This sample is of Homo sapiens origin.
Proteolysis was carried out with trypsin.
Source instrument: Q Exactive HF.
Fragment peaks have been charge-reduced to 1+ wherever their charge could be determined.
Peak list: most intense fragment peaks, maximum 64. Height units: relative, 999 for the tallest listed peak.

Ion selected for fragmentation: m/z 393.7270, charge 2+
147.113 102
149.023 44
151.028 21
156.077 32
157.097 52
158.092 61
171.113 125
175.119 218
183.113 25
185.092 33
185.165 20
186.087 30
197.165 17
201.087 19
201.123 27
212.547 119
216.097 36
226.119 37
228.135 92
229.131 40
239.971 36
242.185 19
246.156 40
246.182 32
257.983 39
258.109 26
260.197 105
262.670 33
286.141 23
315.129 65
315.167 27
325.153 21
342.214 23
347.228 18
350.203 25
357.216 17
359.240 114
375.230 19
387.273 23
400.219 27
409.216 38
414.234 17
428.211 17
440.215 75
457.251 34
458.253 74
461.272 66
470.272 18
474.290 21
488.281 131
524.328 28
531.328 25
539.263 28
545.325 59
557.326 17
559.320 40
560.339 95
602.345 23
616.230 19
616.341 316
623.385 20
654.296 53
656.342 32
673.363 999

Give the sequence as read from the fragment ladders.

Converting the precursor at m/z 393.7270 (2+) to neutral mass gives 785.439 Da.

From the C-terminus, the y series, with water plus one proton (19.018) as its origin:
y1 175.119: +156.101 = R
y2 246.156: +71.037 = A
y3 359.240: +113.084 = L/I
y4 488.281: +129.041 = E
y5 616.341: +128.060 = Q
y6 673.363: +57.022 = G
Last y ion to whole peptide (MH+): 113.08 = L/I

b series, N-terminal residue first, counted from a proton (1.007):
b2 171.113: +170.106 = a gap, perhaps A + V, or G + L/I
b4 428.211: +257.098 = a gap, perhaps A + W, or E + Q
MH+ - H2O - last b ion: 340.23 = residues left unassigned

Answer: the peptide is LGQELAR, with calculated mass 785.440 Da. Caveat: nothing in these steps tells L from I.

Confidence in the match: confident, 99%
Fragment assignments: y6 at 673.363, y5 at 616.341, y1 at 175.119, y4 at 488.281, b2 at 171.113, y3 at 359.240, GQE internal at 315.129, y1-NH3 at 158.092, y2 at 246.156, y2-NH3 at 229.131, GQ internal at 186.087, a4 at 400.219, QE internal at 258.109, y3-NH3 at 342.214, y4-H2O at 470.272, b4 at 428.211